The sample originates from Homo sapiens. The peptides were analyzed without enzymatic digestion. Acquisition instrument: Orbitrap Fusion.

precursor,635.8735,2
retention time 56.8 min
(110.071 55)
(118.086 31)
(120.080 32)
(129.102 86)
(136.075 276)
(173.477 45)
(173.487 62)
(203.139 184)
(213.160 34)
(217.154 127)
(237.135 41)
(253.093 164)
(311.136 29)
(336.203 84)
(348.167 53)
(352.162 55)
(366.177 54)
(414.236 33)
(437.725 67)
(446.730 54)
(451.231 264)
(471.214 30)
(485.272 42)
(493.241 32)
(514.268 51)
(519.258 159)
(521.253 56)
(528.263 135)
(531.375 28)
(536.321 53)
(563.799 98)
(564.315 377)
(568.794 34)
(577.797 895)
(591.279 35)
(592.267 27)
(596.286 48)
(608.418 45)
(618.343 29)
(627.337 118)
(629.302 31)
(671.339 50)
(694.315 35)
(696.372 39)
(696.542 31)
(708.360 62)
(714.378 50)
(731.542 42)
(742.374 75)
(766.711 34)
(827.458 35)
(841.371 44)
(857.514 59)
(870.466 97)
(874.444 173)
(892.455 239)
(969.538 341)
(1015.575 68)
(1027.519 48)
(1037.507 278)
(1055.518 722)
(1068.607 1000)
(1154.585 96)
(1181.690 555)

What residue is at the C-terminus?
That is alanine (A).

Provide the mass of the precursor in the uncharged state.
In daltons, 1269.732, from (m/z − 1.00728) × 2.

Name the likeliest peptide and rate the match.
AALSAEQAKVVLA (confident)

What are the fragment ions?
b11 = 1068.607; b12 = 1181.690; b10 = 969.538; y2 = 203.139; b9 = 870.466; b8 = 742.374; y10 = 1015.575; y8 = 857.514; b7 = 671.339; a8 = 714.378; b10^2 = 485.272; b5 = 414.236
Looks chimeric with: VVHDIPSGSYVV (2+, m/z 636.34): y1 = 118.086; y2 = 217.154; b3 = 336.203; b4 = 451.231; b5 = 564.315; y7 = 708.360; b9 = 892.455; b10 = 1055.518; b11 = 1154.585